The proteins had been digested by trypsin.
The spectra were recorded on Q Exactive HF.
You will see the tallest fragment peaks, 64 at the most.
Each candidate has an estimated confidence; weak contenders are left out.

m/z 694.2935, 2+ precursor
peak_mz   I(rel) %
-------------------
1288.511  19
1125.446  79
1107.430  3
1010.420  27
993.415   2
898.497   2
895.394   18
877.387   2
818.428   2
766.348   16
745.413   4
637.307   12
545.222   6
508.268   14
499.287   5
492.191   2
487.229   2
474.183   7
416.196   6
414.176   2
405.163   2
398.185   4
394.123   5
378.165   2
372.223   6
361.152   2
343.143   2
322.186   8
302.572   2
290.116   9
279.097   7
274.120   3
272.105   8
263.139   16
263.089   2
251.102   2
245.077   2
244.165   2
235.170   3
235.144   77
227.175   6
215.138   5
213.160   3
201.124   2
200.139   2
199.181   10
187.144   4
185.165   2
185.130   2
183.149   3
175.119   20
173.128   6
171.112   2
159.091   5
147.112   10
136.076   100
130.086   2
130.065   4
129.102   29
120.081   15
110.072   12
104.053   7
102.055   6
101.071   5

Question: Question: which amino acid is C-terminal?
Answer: It is arginine (R).

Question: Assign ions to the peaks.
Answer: y1 175.119, y2 322.186, y3 508.268, y4 637.307, y5 766.348, y6 895.394, y7 1010.420, y8 1125.446, y9 1288.511, b2 263.139, b3 378.165, y6-H2O 877.387, y8-H2O 1107.430, a2 235.144, DE internal 245.077, YD-CO internal 251.102, YD internal 279.097, YDD internal 394.123, imm E 102.055, imm F 120.081, imm Y 136.076, imm W 159.091

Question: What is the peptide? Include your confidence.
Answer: VYDDEEEWFR
How sure: near certain, 99%

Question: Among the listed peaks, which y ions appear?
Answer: y1, y2, y3, y4, y5, y6, y7, y8 and y9.

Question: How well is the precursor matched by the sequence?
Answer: Referenced to the computed m/z of 694.2937, the error is -0.3 ppm.

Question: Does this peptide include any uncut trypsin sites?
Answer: No missed sites.